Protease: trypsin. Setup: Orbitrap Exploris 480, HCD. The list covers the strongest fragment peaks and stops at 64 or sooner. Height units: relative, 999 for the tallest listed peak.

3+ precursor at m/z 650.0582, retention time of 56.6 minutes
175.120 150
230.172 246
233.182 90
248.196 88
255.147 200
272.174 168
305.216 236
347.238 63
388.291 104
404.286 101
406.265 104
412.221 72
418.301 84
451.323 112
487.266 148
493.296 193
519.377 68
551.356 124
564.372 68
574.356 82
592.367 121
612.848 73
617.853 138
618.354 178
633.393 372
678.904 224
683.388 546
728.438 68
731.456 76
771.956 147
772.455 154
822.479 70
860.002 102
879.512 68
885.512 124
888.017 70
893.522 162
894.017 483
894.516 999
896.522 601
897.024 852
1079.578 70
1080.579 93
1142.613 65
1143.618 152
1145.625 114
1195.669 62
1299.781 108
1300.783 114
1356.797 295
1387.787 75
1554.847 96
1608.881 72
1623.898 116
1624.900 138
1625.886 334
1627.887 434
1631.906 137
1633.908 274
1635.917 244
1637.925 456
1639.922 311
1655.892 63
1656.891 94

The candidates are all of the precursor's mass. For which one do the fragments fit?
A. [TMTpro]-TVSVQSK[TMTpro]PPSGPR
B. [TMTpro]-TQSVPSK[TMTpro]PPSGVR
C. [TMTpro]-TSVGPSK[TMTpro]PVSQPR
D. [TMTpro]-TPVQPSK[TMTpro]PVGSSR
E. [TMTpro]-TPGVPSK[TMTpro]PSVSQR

C. In terms of matched b and y ions, the counts are 7 for A, 3 for B, 14 for C, 3 for D and 3 for E.

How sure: 99%
Peak labels: 175.120 [y1] | 255.147 [y2-NH3] | 272.174 [y2] | 305.216 [tag ion] | 406.265 [b1] | 412.221 [int. PVSQ] | 487.266 [y4] | 493.296 [b2] | 564.372 [a3] | 574.356 [b3-H2O] | 592.367 [b3] | 633.393 [b7^2] | 678.904 [y10^2] | 683.388 [y6] | 728.438 [y11^2] | 731.456 [b9^2] | 771.956 [y12^2] | 772.455 [y12^2+i] | 1299.781 [y9] | 1300.783 [y9+i] | 1356.797 [y10]